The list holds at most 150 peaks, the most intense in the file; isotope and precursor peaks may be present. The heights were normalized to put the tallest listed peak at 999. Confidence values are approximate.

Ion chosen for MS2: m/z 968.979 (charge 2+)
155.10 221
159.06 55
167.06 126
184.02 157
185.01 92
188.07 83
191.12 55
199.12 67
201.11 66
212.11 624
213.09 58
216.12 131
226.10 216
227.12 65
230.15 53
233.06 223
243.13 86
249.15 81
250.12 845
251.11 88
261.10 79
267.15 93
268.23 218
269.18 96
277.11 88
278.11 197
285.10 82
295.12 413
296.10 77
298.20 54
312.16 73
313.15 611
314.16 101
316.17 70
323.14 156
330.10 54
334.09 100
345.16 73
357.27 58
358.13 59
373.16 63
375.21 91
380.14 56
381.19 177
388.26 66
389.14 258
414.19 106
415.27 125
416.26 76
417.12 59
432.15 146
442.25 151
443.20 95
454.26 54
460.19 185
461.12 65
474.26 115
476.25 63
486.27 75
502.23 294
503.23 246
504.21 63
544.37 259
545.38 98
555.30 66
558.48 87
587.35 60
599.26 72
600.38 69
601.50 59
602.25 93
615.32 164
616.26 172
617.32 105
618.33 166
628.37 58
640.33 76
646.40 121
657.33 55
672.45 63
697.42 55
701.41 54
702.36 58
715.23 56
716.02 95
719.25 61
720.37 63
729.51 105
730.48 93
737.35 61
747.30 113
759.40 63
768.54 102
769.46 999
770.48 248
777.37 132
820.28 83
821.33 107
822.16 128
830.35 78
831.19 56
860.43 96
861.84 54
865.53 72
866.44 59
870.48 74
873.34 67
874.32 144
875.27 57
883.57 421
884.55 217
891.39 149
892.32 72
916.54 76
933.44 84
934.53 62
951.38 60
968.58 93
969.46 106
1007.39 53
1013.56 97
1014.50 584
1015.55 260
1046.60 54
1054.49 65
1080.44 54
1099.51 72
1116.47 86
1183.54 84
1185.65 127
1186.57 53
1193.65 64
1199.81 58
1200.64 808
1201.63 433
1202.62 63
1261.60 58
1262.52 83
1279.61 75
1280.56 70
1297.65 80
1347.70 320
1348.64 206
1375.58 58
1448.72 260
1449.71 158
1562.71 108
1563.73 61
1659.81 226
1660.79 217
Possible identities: {"NYPNTFWMNPQYLIK(+8.01)": "99%"}
Mods: a heavy SILAC label on K15; Calculated monoisotopic mass: 1935.9433 Da; Matched intensity: 42%; Source protein: Calpain-2 catalytic subunit (CAPN2, P17655); Position in protein: 376-390; Protein's organism: Homo sapiens; Precursor neutral mass: 1935.943 Da
Annotated peaks: 155.10 (y1) | 268.23 (y2) | 381.19 (y3) | 544.37 (y4) | 672.45 (y5) | 769.46 (y6) | 883.57 (y7) | 442.25 (y7^2) | 1014.50 (y8) | 1200.64 (y9) | 1347.70 (y10) | 1448.72 (y11) | 1562.71 (y12) | 1659.81 (y13) | 278.11 (b2) | 375.21 (b3) | 737.35 (b6) | 1054.49 (b8) | 865.53 (y7-H2O) | 261.10 (b2-NH3) | 357.27 (b3-H2O) | 358.13 (b3-NH3) | 719.25 (b6-H2O) | 720.37 (b6-NH3) | 1375.58 (b11-H2O) | 250.12 (a2) | 159.06 (imm. W) | 545.38 (y4 iso1) | 770.48 (y6 iso1) | 884.55 (y7 iso1) | 1015.55 (y8 iso1) | 1201.63 (y9 iso1) | 1348.64 (y10 iso1) | 1449.71 (y11 iso1) | 1563.73 (y12 iso1) | 1660.79 (y13 iso1)

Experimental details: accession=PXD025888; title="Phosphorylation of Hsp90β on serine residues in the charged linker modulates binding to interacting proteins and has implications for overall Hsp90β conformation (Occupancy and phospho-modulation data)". In terms of species, the sample is from Homo sapiens. The instrument used was Orbitrap Fusion. The fragment scans are low resolution (about ±0.5 m/z).